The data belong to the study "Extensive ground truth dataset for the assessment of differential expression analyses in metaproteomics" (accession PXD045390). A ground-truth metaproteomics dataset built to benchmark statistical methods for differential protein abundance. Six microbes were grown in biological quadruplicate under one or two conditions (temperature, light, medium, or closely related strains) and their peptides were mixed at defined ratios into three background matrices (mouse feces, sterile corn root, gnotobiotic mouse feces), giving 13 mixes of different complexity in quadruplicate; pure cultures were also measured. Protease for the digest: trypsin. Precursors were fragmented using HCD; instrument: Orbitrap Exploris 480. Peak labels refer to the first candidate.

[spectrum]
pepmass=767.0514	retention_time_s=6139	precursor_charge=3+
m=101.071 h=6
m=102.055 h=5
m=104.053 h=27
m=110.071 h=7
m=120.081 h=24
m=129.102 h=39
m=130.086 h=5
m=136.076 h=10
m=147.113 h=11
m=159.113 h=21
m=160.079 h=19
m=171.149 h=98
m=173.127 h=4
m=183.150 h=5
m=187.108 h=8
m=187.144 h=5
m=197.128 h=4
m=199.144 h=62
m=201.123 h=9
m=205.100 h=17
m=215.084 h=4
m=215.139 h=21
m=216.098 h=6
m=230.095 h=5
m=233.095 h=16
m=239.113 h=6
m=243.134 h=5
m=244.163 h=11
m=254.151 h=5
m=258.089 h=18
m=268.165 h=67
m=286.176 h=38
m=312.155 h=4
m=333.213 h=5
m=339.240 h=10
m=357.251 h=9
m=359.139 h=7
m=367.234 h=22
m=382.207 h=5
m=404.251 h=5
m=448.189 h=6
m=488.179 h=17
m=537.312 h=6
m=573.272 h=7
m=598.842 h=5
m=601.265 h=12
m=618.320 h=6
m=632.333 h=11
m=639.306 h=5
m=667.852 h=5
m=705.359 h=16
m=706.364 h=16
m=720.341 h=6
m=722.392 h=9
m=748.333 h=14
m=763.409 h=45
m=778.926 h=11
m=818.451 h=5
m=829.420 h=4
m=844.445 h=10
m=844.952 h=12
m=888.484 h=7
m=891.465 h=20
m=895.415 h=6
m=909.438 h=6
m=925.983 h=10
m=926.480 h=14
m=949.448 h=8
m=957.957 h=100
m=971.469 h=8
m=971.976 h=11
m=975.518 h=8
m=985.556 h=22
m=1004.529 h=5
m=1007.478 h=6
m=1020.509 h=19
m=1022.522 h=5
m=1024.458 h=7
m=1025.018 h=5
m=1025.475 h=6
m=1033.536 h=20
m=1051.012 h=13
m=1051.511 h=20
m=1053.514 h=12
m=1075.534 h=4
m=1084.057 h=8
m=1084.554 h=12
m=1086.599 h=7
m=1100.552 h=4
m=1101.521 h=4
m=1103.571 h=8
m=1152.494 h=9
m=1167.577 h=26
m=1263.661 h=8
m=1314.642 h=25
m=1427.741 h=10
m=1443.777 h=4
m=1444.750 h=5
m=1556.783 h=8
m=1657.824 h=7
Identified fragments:
y1 +K 147.113
y4 +AYR 537.312
y6 +PE 763.409
y6²⁺ 382.207
y7 +Q 891.465
y8 +E 1020.509
y9 +F 1167.577
y10 +F 1314.642
y11 +L 1427.741
y12 +E 1556.783
y13 +T 1657.824
y13²⁺ 829.420
y14²⁺ +C[Carbamidomethyl] 909.438
y15²⁺ +P 957.957
y16²⁺ +V 1007.478
y17²⁺ +S 1051.012
y18²⁺ +V 1100.552
b2 +VV 199.144
b3 +S 286.176
y1-H2O 129.102
y1-NH3 130.086
y11-H2O²⁺ 705.359
y15-NH3²⁺ 949.448
b3-H2O 268.165
b4-H2O 367.234
a2 171.149
internal VS-CO 159.113
internal VS 187.108
internal VP 197.128
internal EL-CO 215.139
internal PC[Carbamidomethyl]-CO 230.095
internal EL 243.134
internal PC[Carbamidomethyl] 258.089
internal PC[Carbamidomethyl]T 359.139
internal PC[Carbamidomethyl]TE 488.179
internal PC[Carbamidomethyl]TEL 601.265
internal PC[Carbamidomethyl]TELF 748.333
Q immonium 101.071
E immonium 102.055
F immonium 120.081
Y immonium 136.076
y17²⁺ 13C 1051.511
Sequences that fit:
1. VVSVPC[Carbamidomethyl]TELFFEQPEAYRK (confidence 99%)
Formula: C105H159N25O31S | Calculated mass: 2298.1355 Da | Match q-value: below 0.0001 | Order not fixed by the main ion series: P14-E15, A16-R18
Likely co-fragmented peptide: MTNTYMLGGDKTPEEIIASVK (3+), giving b2 233.095, y3 333.213, y4 404.251, b4 448.189, y9 985.556, y10 1086.599, y14 1443.777